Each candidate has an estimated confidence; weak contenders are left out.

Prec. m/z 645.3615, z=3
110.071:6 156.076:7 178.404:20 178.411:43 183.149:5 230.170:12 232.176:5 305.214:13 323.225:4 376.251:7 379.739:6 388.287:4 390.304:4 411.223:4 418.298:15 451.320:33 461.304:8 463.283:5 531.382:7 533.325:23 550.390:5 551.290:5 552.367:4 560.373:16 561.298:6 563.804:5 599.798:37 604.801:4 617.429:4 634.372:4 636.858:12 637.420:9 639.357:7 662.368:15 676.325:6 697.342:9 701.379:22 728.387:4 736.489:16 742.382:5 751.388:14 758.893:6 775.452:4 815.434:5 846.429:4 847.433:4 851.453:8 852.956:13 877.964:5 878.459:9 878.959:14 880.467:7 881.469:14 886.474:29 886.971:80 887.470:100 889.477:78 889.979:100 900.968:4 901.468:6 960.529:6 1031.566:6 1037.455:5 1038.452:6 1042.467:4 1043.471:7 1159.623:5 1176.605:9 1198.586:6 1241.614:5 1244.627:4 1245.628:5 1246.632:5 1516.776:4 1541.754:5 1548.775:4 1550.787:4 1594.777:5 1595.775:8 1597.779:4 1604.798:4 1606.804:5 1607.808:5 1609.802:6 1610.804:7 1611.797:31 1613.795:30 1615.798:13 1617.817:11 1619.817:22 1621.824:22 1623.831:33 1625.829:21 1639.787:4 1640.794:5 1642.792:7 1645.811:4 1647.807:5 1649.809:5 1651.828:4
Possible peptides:
* (tmtpro)-LDELQASDVSVK(tmtpro) plus a sodium ion in place of a proton (+21.982 Da), site not determined (prob. 0.90)
Species: Homo sapiens
Matched peaks:
  451.320 y(1)
  550.390 y(2)
  637.420 y(3)
  736.489 y(4)
  960.529 y(6)
  1031.566 y(7)
  1159.623 y(8)
  636.858 y(9) 2+
  701.379 y(10) 2+
  1516.776 y(11)
  758.893 y(11) 2+
  418.298 b(1)
  533.325 b(2)
  662.368 b(3)
  775.452 b(4)
  1198.586 b(8)
  390.304 a(1)
  634.372 a(3)
  639.357 p-H2O 3+
  305.214 cleaved tag

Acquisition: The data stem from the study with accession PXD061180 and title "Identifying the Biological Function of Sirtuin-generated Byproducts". Derived from Homo sapiens. The sample: strain: HCT116; material: cell lysate; extract: soluble fraction after 48-58 °C heat gradient; multiplexed treatments: water control, O-acetyl-ADP-ribose, ADP-ribose, nicotinamide, NAD, AMP (1 mM each). Cleavage enzyme: trypsin. Mass spectrometer: Orbitrap Fusion Lumos. Fragmentation method: HCD.